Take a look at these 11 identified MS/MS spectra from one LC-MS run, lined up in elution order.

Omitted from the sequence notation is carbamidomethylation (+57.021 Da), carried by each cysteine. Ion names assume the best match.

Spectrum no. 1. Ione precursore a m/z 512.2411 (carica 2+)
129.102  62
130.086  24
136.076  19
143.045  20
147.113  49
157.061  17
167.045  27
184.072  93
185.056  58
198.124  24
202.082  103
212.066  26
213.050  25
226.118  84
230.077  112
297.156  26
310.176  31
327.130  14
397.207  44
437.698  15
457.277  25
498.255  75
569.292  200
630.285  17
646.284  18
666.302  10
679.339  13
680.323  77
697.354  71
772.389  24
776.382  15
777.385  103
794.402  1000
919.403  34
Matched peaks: {"y7": 794.40, "y5": 569.29, "b2": 230.08, "a2": 202.08, "internal PQ": 226.12, "y6-NH3": 680.32, "y4": 498.26, "y6": 697.35, "y1-H2O": 129.10, "y1": 147.11, "y3": 397.21, "y2": 310.18, "b2-H2O": 212.07, "internal PQA": 297.16, "b2-NH3": 213.05, "y1-NH3": 130.09, "internal PQ-CO": 198.12, "Imm-Y": 136.08, "b3": 327.13, "y6-H2O": 679.34}
Best candidate: NDPQATSYK 99%
Modified residues: none
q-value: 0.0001
Order not shown by the fragments: N1-D2

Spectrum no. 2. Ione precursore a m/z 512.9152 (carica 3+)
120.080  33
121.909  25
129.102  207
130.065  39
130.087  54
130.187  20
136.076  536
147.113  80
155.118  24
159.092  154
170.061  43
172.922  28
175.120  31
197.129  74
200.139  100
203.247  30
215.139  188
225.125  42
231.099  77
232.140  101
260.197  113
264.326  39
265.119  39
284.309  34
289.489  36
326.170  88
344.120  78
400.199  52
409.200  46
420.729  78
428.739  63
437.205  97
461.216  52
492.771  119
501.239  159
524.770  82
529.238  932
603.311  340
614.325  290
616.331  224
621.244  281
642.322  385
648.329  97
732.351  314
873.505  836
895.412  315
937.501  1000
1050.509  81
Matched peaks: {"b4": 529.24, "Imm-Y": 136.08, "b5": 642.32, "y5": 603.31, "y7": 895.41, "y6": 732.35, "a5": 614.33, "y1-H2O": 129.10, "a4": 501.24, "y2": 260.20, "y1": 147.11, "internal NND": 344.12, "y1-NH3": 130.09, "b3": 400.20, "b4 2+": 265.12}
Best candidate: ERNEIYENNDLK 99%
Modified residues: none
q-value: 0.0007
Order not shown by the fragments: E1-N3, N8-D10

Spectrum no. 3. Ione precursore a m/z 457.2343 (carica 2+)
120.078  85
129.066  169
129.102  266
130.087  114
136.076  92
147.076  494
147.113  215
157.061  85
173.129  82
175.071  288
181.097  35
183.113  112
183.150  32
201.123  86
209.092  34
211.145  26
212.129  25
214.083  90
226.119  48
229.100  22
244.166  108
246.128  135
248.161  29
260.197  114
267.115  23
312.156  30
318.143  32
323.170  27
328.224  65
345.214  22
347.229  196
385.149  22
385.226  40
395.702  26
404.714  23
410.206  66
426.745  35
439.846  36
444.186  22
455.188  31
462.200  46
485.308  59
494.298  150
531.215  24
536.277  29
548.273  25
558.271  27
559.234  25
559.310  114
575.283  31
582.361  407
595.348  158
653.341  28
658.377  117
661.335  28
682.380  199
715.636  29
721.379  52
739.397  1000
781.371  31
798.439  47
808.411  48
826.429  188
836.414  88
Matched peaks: {"y7": 739.40, "a2": 147.08, "b2": 175.07, "y1-H2O": 129.10, "y1": 147.11, "y6": 682.38, "y3": 347.23, "y8": 826.43, "y5": 595.35, "y4": 494.30, "y2": 260.20, "y1-NH3": 130.09, "internal SI-H2O": 183.11, "b3-H2O": 214.08, "internal SI": 201.12, "b2-H2O": 157.06, "internal SI-CO": 173.13, "y8-H2O 2+": 404.71}
Best candidate: SSGSTFSIK 99%
Modified residues: none
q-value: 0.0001
Order not shown by the fragments: none

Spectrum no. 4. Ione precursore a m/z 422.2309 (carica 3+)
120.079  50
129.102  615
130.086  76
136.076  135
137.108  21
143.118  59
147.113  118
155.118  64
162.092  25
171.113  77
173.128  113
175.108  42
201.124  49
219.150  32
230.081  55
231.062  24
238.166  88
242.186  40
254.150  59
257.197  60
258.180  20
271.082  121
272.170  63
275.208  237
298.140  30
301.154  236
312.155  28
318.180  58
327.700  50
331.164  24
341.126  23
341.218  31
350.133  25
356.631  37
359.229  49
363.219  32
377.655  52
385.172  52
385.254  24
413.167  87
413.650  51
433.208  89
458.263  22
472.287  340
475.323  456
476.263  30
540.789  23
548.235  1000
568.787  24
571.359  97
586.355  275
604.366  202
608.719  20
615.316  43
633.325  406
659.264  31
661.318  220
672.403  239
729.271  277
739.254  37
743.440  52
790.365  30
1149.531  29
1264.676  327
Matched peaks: {"b5": 548.24, "y1-H2O": 129.10, "y4": 475.32, "a6": 633.33, "precursor": 1264.68, "y5-H2O": 586.36, "b6": 661.32, "y5": 604.37, "y1": 147.11, "internal VGEF": 433.21, "y4 2+": 238.17, "y1-NH3": 130.09, "Imm-F": 120.08, "y6 2+": 359.23, "b7": 790.37, "internal EKLS": 458.26}
Best candidate: DVGEFLEKLSK 90%
Modified residues: none
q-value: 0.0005
Order not shown by the fragments: D1-F5, K8-S10

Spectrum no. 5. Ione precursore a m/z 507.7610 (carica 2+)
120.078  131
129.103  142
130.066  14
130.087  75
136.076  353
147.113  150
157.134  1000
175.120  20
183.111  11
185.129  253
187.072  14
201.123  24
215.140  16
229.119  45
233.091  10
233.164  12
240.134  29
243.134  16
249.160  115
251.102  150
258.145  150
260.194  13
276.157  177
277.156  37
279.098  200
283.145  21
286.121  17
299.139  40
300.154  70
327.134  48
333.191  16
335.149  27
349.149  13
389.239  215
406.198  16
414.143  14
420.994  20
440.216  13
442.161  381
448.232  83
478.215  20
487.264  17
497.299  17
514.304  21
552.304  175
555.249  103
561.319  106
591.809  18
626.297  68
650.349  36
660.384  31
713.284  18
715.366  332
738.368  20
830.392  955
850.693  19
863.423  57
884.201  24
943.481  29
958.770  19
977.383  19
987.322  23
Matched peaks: {"a2": 157.13, "y6": 830.39, "internal DYY": 442.16, "Imm-Y": 136.08, "y5": 715.37, "b2": 185.13, "y3": 389.24, "internal DY": 279.10, "y2": 276.16, "y4": 552.30, "y1": 147.11, "y2-H2O": 258.15, "internal DY-CO": 251.10, "y1-H2O": 129.10, "internal YL-CO": 249.16, "internal LDYY": 555.25, "y1-NH3": 130.09, "b3": 300.15, "internal YY": 327.13, "internal LD": 229.12, "internal YY-CO": 299.14, "internal YL": 277.16, "y7": 943.48, "internal LD-CO": 201.12, "internal LE-CO": 215.14, "internal LE": 243.13, "internal YLE": 406.20, "internal YYL": 440.22}
Best candidate: ALDYYLEK 99%
Modified residues: none
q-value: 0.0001
Order not shown by the fragments: none
Likely interfering peptide: KLGSGAYGEVLLCR (3+), giving y1 175.12, y2 335.15, y3 448.23, y4 561.32, y5 660.38, b9 863.42

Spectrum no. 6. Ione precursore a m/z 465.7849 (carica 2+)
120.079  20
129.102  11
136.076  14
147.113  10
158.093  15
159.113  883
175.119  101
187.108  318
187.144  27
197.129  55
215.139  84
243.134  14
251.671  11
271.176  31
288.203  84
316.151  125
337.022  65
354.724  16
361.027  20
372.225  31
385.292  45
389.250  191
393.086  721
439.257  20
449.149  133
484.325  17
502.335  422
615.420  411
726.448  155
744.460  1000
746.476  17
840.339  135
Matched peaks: {"y6": 744.46, "a2": 159.11, "y4": 502.34, "y5": 615.42, "b2": 187.11, "y3": 389.25, "y6-H2O": 726.45, "b3": 316.15, "y1": 175.12, "internal LT": 215.14, "y2": 288.20, "internal LT-H2O": 197.13, "y2-NH3": 271.18, "y3-NH3": 372.23, "internal LT-CO": 187.14, "y4-H2O": 484.33, "y1-NH3": 158.09, "internal EI": 243.13, "y4 2+": 251.67}
Best candidate: SVEILTLR 98%
Modified residues: none
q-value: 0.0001
Order not shown by the fragments: S1-V2

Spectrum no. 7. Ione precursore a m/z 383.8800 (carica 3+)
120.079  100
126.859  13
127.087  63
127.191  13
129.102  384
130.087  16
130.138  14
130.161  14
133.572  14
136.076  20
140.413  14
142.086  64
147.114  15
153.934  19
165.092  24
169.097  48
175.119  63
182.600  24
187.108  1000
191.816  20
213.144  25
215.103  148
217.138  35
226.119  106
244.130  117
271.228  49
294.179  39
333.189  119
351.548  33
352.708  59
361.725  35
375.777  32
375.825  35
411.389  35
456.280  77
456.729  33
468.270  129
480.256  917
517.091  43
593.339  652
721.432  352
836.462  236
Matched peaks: {"a2": 187.11, "y4": 480.26, "y5": 593.34, "y6": 721.43, "y7": 836.46, "b2": 215.10, "y8 2+": 468.27, "y3": 333.19, "internal DK": 244.13, "Imm-F": 120.08, "internal VDKI": 456.28, "y1": 175.12, "y6-NH3 2+": 352.71}
Best candidate: DVVDKIFSAR 99%
Modified residues: none
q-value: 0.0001
Order not shown by the fragments: D1-V2, S8-A9

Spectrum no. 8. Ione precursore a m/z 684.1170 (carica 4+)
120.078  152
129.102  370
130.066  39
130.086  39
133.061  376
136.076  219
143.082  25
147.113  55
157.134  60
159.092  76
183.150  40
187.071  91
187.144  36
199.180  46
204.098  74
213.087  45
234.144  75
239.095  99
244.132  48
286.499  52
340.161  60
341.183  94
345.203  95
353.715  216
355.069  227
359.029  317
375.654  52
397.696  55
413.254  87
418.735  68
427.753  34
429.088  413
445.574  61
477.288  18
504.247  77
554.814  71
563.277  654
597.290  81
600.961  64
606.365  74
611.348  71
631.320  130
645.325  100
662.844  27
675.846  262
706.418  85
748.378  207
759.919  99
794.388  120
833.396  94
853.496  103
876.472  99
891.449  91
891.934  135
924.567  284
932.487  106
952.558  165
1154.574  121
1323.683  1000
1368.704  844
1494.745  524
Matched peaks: {"y6": 563.28, "y14": 1494.75, "y1-H2O": 129.10, "a8": 924.57, "Imm-Y": 136.08, "b6 2+": 353.72, "b8": 952.56, "Imm-F": 120.08, "y11": 1154.57, "b7": 853.50, "y7-NH3": 645.33, "y9": 876.47, "b6-NH3 2+": 345.20, "internal PDK": 341.18, "y17 2+": 891.45, "b6": 706.42, "internal PDKY": 504.25, "y2": 234.14, "b11-H2O 2+": 611.35, "b10-H2O 2+": 554.81, "b7-NH3 2+": 418.74, "y1": 147.11, "y1-NH3": 130.09}
Best candidate: KVLIHDFVSSLPDKYDTLVGSNASK 90%
Modified residues: none
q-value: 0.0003
Order not shown by the fragments: K1-D6, S9-L11, P12-K14, Y15-D16, T17-V19, G20-A23

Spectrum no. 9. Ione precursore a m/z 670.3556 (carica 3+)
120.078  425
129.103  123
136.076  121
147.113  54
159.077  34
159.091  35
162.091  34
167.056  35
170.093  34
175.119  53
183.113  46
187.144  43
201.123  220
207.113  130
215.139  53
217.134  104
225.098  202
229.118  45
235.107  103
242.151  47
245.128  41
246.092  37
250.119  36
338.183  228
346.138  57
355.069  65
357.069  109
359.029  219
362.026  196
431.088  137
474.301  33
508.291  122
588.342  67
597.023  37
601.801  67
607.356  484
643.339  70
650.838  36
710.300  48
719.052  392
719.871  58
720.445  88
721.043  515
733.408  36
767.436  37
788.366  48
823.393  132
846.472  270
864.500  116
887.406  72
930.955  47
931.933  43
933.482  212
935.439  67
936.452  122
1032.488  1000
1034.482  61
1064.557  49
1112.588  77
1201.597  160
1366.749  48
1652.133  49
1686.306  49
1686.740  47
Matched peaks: {"y8": 1032.49, "b6": 607.36, "Imm-F": 120.08, "b9-H2O": 846.47, "b3": 338.18, "internal IS": 201.12, "b2": 225.10, "y3 2+": 207.11, "y1-H2O": 129.10, "b5": 508.29, "b9": 864.50, "b4-H2O 2+": 217.13, "b7": 720.45, "y7": 935.44, "y10 2+": 601.80, "y1": 147.11, "y6": 788.37, "internal IS-H2O": 183.11, "internal PF": 245.13, "b14-NH3 2+": 733.41}
Best candidate: SHIIGVISGIPFNFNEHK 99%
Modified residues: none
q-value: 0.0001
Order not shown by the fragments: S1-H2, I4-G5, N13-N15, E16-H17

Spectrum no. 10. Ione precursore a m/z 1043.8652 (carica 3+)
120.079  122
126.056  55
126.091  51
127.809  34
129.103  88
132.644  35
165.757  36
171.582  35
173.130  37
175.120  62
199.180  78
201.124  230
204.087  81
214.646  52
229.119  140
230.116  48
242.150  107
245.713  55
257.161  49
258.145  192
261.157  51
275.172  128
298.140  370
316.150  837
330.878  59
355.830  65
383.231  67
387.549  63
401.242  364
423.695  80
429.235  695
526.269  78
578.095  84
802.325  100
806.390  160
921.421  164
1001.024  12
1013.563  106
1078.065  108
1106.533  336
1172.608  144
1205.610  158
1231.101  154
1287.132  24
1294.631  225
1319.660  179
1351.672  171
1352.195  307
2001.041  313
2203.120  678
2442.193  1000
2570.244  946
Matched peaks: {"y22-H2O": 2442.19, "y23-H2O": 2570.24, "b3": 316.15, "b4": 429.24, "y20": 2203.12, "b3-H2O": 298.14, "a4": 401.24, "y10": 1106.53, "y18": 2001.04, "b2": 201.12, "y23 2+": 1294.63, "y2-NH3": 258.15, "y8": 921.42, "y7": 806.39, "y11": 1205.61, "internal DI": 229.12, "y2": 275.17, "internal LQ": 242.15, "y1-H2O": 129.10, "y2-H2O": 257.16, "a2": 173.13, "y18 2+": 1001.02}
Best candidate: ISDILQQESDLNDIVQLVGKDSLSEDQK 90%
Modified residues: none
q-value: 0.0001
Order not shown by the fragments: I1-S2, Q6-E8, S9-D10, L11-L17, G19-K20, S22-D26, Q27-K28

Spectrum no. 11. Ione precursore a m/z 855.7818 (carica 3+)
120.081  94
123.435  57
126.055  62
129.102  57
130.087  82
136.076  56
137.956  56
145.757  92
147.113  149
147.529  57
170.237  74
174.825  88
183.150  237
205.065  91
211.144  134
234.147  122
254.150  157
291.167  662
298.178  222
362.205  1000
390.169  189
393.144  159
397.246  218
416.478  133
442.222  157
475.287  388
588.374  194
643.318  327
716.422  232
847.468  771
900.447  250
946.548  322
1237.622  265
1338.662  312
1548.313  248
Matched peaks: {"y4": 362.21, "y8": 847.47, "y3": 291.17, "y5": 475.29, "b6-H2O": 643.32, "y9": 946.55, "y13": 1338.66, "y12": 1237.62, "b9-H2O": 900.45, "internal PI-CO": 183.15, "y7": 716.42, "internal ISP": 298.18, "internal SPIV": 397.25, "y6": 588.37, "internal LM[+15.9949]E": 390.17, "internal TSGM[+15.9949]": 393.14, "b3-H2O": 254.15, "y1": 147.11, "internal PI": 211.14, "y2": 234.15, "internal GM[+15.9949]": 205.07, "y1-NH3": 130.09, "y1-H2O": 129.10}
Best candidate: GTLM[+15.9949]ELGISPIVTSGM[+15.9949]VMQLLAGSK 90%
Modified residues: oxidation on M4 and oxidation on M16
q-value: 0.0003
Order not shown by the fragments: G1-V12, S14-M16

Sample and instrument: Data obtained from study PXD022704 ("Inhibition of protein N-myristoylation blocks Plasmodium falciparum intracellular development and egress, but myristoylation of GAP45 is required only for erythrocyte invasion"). The sample comes from Plasmodium falciparum 3D7. Saponin-lysed parasites; YnMyr-labelled proteins clicked to AzTB biotin, neutravidin-enriched, reduced, alkylated, on-bead trypsin digested, StageTip desalted; nanoLC C18 50 cm, Q Exactive DDA HCD, label-free quantification. Recorded for this sample: strain: 3D7; material: schizont-stage parasites (saponin-lysed infected erythrocytes); treatment: vehicle (DMSO); time: 11 hours labelling, 34 to 45 hours post-invasion; medium: RPMI 1640 with Albumax II; extract: YnMyr-labelled proteins, neutravidin enriched. The peptides result from digestion with trypsin. Acquisition was done on Q Exactive.